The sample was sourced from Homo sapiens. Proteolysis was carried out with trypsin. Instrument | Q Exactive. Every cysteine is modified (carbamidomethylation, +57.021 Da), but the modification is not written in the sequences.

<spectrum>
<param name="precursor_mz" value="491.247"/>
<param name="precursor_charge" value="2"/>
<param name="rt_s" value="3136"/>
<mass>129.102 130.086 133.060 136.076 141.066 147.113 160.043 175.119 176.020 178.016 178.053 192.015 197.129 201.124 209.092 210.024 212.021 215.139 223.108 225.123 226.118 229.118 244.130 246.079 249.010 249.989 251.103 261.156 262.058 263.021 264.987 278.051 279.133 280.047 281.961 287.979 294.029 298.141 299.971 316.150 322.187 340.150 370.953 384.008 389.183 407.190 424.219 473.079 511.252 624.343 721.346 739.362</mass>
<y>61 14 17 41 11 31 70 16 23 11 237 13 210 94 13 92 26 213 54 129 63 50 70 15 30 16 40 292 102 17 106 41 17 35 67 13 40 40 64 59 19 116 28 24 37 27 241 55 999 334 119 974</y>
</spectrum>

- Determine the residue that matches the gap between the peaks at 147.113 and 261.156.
  The gap equals 114.043 and corresponds to asparagine (N), which has a residue mass of 114.043.

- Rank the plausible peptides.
  ELDLSYNK (99%)

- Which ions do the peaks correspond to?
  y1 +K = 147.11, y2 +N = 261.16, y3 +Y = 424.22, y4 +S = 511.25, y6 +DL = 739.36, b6 = 721.35, y1-H2O = 129.10, y1-NH3 = 130.09, y2-NH3 = 244.13, y3-NH3 = 407.19, b2-H2O = 225.12, b3-H2O = 340.15, a2 = 215.14, internal LS = 201.12, internal SY-CO = 223.11, internal LD = 229.12, internal SY = 251.10, internal DLS-H2O = 298.14, internal DLS = 316.15, imm(Y) = 136.08

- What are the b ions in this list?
  b6.

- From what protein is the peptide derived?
  Lumican (LUM, P51884), residues 258 to 265.

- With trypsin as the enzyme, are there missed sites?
  No, none.

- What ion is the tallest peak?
  Identity of m/z 511.252: y4 - the last 4 residues (SYNK), charge 1+.